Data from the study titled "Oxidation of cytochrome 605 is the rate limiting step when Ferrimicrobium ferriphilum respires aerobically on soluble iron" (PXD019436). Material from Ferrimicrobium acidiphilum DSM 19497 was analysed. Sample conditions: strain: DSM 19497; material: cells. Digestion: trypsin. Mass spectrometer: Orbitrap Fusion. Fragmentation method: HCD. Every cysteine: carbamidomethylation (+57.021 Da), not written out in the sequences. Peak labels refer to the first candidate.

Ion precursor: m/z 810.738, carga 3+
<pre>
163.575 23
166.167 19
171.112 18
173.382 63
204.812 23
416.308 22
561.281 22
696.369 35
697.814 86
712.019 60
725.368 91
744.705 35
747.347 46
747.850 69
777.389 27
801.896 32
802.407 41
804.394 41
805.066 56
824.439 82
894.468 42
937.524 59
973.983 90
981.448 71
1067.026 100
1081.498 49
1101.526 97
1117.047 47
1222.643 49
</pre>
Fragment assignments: 725.368 (y6), 824.439 (y7 +V), 937.524 (y8 +L), 973.983 (y18 2+), 1067.026 (y19 2+ +W), 744.705 (y20 3+ +V), 697.814 (b13 2+), 747.347 (b14 2+ +V), 171.112 (a2), 805.066 (precursor-NH3 3+), 747.850 (b14 2+ 13C)
Peptide: TPVWCAIGHAADDVLVNEVAHR [90%]
Modified residues: only the fixed ones; Chemical formula: C106H164N32O32S; Calculated monoisotopic mass: 2429.1910 Da; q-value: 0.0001; Protein match: Exodeoxyribonuclease 7 large subunit (xseA, A0A0D8FT59); Position in protein: 241-262; Protein's organism: Ferrimicrobium acidiphilum; Neutral mass: 2429.192 Da; Stretches of unproven order: T1-P2, C5-D13, N17-R22